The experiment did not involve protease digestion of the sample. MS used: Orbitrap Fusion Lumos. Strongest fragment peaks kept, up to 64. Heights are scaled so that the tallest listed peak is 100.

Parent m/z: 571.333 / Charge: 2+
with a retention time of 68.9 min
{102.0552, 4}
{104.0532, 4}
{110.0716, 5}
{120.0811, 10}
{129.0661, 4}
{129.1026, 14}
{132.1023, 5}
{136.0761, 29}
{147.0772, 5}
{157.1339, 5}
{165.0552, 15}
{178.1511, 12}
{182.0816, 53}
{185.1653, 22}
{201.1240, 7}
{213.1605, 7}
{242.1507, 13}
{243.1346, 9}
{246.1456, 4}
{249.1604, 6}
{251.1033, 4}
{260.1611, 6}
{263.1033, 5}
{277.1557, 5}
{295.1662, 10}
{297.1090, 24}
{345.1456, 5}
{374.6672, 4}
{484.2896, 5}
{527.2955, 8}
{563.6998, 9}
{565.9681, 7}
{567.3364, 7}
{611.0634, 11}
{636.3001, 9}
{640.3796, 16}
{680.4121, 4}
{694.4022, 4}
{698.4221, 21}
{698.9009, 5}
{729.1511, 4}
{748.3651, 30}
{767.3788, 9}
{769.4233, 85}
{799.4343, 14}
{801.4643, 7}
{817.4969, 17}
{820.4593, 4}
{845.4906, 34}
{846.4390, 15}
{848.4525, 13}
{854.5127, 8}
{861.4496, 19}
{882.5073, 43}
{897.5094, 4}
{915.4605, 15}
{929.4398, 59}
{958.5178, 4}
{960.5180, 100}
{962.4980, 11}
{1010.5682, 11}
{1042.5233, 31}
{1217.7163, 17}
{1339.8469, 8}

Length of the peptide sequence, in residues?
9 residues.

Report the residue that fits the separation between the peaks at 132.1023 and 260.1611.
Measured gap 128.0588 versus residue mass 128.0586: a match to glutamine (Q).

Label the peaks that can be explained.
102.0552 Imm-E, 132.1023 y1, 242.1507 y2-H2O, 243.1346 y2-NH3, 260.1611 y2, 527.2955 b4, 640.3796 b5, 769.4233 b6, 854.5127 a7, 882.5073 b7, 1010.5682 b8

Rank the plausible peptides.
RLQELELQL (confident, 98%)

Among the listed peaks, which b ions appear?
b4, b5, b6, b7 and b8.

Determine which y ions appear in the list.
y1 and y2.